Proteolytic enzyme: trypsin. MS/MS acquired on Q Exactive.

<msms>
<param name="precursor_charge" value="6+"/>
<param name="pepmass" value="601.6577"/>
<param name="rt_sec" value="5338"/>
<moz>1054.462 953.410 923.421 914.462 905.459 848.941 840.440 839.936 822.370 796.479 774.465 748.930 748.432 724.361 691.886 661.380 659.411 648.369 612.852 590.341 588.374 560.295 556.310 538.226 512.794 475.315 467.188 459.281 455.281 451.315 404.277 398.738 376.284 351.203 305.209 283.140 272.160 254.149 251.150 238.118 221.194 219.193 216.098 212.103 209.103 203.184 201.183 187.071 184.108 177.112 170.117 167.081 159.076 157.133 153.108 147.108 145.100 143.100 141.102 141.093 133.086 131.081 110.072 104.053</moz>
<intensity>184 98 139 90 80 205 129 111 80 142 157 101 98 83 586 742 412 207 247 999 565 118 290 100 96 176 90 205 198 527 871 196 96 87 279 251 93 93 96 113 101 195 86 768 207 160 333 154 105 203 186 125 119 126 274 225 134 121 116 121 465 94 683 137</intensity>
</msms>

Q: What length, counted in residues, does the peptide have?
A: It has 29 residues.

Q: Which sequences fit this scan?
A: [+304.2054]-VADALTNAVAHVDDMPNALSALSDLHAHK[+304.2054] - confident, 99%

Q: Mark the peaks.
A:
y1 +K[+304.2054] 451.315
y2 +H 588.374
y3 +A 659.411
y4^2 +H 398.738
y5^2 +L 455.281
y6^2 +D 512.794
y7^2 +S 556.310
y8^2 +L 612.852
y9^2 +A 648.369
y10^2 +S 691.886
y11^2 +L 748.432
b1 +[+304.2054]-V 404.277
b2 +A 475.315
b3 +D 590.341
b4 +A 661.380
b5 +L 774.465
b14^2 848.941
b15^2 +M 914.462
b14-H2O^2 839.936
b15-H2O^2 905.459
a1 376.284
SA-CO internal 131.081
SA internal 159.076
PN-CO internal 184.108
AD internal 187.071
AH internal 209.103
PN internal 212.103
TN internal 216.098
LH internal 251.150
ALS-H2O internal 254.149
ALS internal 272.160
PNA internal 283.140
HVDD internal 467.188
Imm-M 104.053
Imm-H 110.072
tag ion 305.209
y11^2+i 748.930
b14-H2O^2+i 840.440

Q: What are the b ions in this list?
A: b1, b2, b3, b4, b5, b14 and b15.

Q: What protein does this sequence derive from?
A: Hemoglobin subunit alpha (HBA1, P69905), residues 63 to 91.

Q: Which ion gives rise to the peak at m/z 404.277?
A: That peak, m/z 404.277, is b1: the first residue (V), charge 1+.

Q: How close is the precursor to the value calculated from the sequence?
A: Calc. m/z 601.6561, error +2.7 ppm.